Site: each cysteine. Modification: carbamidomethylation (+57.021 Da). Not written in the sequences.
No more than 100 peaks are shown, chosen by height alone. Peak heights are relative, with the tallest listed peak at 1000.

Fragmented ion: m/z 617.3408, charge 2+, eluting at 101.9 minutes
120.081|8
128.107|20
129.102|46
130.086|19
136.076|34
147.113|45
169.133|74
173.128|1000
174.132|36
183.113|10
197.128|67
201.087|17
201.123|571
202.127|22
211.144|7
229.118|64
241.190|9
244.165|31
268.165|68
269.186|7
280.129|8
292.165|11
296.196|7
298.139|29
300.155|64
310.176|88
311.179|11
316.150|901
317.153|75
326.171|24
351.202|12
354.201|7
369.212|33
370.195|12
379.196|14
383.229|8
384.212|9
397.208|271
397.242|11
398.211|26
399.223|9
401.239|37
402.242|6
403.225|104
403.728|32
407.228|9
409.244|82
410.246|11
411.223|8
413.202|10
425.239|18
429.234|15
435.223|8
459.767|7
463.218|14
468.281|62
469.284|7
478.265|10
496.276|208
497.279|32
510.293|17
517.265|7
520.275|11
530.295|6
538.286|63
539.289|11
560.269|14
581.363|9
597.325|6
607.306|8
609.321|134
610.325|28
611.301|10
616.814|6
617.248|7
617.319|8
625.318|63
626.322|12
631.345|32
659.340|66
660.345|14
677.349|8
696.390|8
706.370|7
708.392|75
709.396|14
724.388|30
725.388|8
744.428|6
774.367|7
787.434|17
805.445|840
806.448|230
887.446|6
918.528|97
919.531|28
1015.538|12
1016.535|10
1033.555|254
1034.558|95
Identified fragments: 147.113 -> y1; 310.176 -> y2; 409.244 -> y3; 538.286 -> y4; 609.321 -> y5; 708.392 -> y6; 805.445 -> y7; 403.225 -> y7 2+; 918.528 -> y8; 459.767 -> y8 2+; 1033.555 -> y9; 201.123 -> b2; 316.150 -> b3; 429.234 -> b4; 696.390 -> b7; 129.102 -> y1-H2O; 130.086 -> y1-NH3; 292.165 -> y2-H2O; 520.275 -> y4-H2O; 787.434 -> y7-H2O; 1015.538 -> y9-H2O; 183.113 -> b2-H2O; 298.139 -> b3-H2O; 411.223 -> b4-H2O; 173.128 -> a2; 401.239 -> a4; 169.133 -> internal PV-CO; 197.128 -> internal PV; 201.087 -> internal AE; 211.144 -> internal LP; 229.118 -> internal LD; 268.165 -> internal PVA; 300.155 -> internal VAE; 326.171 -> internal DLP; 397.208 -> internal PVAE; 399.223 -> internal VAEV; 425.239 -> internal DLPV; 463.218 -> internal AEVY; 496.276 -> internal PVAEV; 659.340 -> internal PVAEVY; 136.076 -> imm Y; 174.132 -> a2 isotope; 202.127 -> b2 isotope; 311.179 -> y2 isotope; 317.153 -> b3 isotope; 398.211 -> internal PVAE isotope; 402.242 -> a4 isotope; 403.728 -> y7 2+ isotope; 410.246 -> y3 isotope; 497.279 -> internal PVAEV isotope; 539.289 -> y4 isotope; 610.325 -> y5 isotope; 660.345 -> internal PVAEVY isotope; 709.396 -> y6 isotope; 806.448 -> y7 isotope; 919.531 -> y8 isotope; 1016.535 -> y9-H2O isotope; 1034.558 -> y9 isotope
Sequence: SLDLPVAEVYK (prob. 99%)
Formula: C57H92N12O18
Calculated mass: 1232.6653 Da
Share of listed intensity explained: 91%
Cleavages seen: 9 of 10
Termini: one end was not made by the enzyme
Residues whose order the peaks leave open: S1-L2

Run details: The proteins were cleaved with trypsin. Measured on Orbitrap Exploris 480 (HCD).